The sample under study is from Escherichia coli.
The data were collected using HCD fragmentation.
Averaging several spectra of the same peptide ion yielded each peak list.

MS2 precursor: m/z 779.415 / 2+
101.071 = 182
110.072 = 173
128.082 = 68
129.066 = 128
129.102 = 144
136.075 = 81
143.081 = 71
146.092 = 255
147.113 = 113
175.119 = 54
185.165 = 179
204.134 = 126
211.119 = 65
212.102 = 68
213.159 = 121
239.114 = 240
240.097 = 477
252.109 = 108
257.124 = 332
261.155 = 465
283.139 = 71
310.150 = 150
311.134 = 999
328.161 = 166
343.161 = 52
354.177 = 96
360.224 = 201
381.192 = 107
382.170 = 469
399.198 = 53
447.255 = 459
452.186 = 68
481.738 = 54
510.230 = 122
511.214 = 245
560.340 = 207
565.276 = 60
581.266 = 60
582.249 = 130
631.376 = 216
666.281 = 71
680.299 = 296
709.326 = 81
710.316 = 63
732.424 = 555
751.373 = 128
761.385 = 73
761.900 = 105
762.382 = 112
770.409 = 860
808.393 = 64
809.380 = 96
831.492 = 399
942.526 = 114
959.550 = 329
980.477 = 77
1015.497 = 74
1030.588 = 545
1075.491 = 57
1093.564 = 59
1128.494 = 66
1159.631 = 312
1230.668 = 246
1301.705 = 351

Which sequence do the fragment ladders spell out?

The precursor at m/z 779.415 with charge 2+ has a neutral mass of 1556.815 Da.

y series (read from the C-terminus; start 19.018, water plus a proton):
y1 147.113: +128.095 = K
y2 204.134: +57.021 = G
y3 261.155: +57.021 = G
y4 360.224: +99.069 = V
y5 447.255: +87.031 = S
y6 560.340: +113.085 = L/I
y7 631.376: +71.036 = A
y8 732.424: +101.048 = T
y9 831.492: +99.068 = V
y10 959.550: +128.058 = Q
y11 1030.588: +71.038 = A
y12 1159.631: +129.043 = E
y13 1230.668: +71.037 = A
y14 1301.705: +71.037 = A
Last y -> MH+ (whole peptide): 256.12 = possibly Q + Q

b fragments, read from the N-terminus, starting with one proton (1.007):
b2 257.124: +256.117 = possibly Q + Q
b3 328.161: +71.037 = A
b4 399.198: +71.037 = A

Sequence with mass gaps: (256.117 Da)AAEAQVTALSVGGK. Any L could be I.

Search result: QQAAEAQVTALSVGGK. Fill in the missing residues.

256.117 Da is QQ, whose residues add up to 256.117.
The whole peptide comes to 1556.816 Da, against 1556.815 measured.

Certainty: 99%
Ion assignments: 101.071 is a1, 129.102 is y1-18, 143.081 is internal AA, 147.113 is y1, 204.134 is y2, 239.114 is b2-18, 240.097 is b2-17, 257.124 is b2, 261.155 is y3, 310.150 is b3-18, 311.134 is b3-17, 328.161 is b3, 343.161 is internal AAEA, 360.224 is y4, 381.192 is b4-18, 382.170 is b4-17, 399.198 is b4, 447.255 is y5, 510.230 is b5-18, 511.214 is b5-17, 560.340 is y6, 581.266 is b6-18, 582.249 is b6-17, 631.376 is y7, 709.326 is b7-18, 710.316 is b7-17, 732.424 is y8, 770.409 is p-18(2+), 808.393 is b8-18, 809.380 is b8-17, 831.492 is y9, 942.526 is y10-17, 959.550 is y10, 980.477 is b10-18, 1030.588 is y11, 1093.564 is b11-18, 1159.631 is y12, 1230.668 is y13, 1301.705 is y14